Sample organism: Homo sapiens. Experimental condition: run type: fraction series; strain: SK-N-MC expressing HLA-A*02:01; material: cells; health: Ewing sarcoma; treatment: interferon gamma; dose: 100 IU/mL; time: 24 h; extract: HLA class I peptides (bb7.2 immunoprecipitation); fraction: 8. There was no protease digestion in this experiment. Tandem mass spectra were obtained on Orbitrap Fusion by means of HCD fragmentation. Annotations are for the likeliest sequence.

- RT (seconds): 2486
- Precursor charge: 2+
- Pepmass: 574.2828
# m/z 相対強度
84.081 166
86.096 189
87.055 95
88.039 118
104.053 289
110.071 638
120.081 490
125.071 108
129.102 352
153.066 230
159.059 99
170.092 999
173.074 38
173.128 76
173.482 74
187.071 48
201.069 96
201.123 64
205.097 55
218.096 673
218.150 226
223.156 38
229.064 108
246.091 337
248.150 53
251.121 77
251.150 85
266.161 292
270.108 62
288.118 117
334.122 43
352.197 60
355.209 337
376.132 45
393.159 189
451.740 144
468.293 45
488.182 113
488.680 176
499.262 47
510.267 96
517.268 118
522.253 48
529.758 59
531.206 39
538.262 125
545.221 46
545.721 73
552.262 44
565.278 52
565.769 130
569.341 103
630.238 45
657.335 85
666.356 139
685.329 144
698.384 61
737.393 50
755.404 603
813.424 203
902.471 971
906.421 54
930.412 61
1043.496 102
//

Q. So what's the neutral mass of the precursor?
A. Multiplying (m/z − 1.00728) by 2 gives a neutral mass of 1146.551 Da.

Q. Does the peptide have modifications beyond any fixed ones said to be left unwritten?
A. Nope.

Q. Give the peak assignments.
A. Imm-K-NH3 84.08, Imm-L/I 86.10, a1 87.06, Imm-M 104.05, Imm-H 110.07, Imm-F 120.08, internal GE 187.07, y2-NH3 201.12, internal FG 205.10, a2 218.10, y2 218.15, internal LH-CO 223.16, b2-NH3 229.06, b2 246.09, internal LH 251.15, internal HK 266.16, internal GET-H2O 270.11, internal GET 288.12, internal TLH 352.20, y3 355.21, b3-NH3 376.13, b3 393.16, y8++ 451.74, y4 468.29, b9++ 529.76, prec-H2O++ 565.28, prec-NH3++ 565.77, y5 569.34, y6 698.38, y7-H2O 737.39, y7 755.40, y8 902.47, b8 930.41

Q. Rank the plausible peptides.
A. NMFGETLHKA (confidence 0.99)

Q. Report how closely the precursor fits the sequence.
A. The mass error is +1.6 ppm, as the calculated m/z is 574.2819.

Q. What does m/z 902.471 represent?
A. The peak at m/z 902.471 is assigned to y8, which represents the last 8 residues (FGETLHKA), charge 1+.

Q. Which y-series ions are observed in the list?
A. y2, y3, y4, y5, y6, y7 and y8.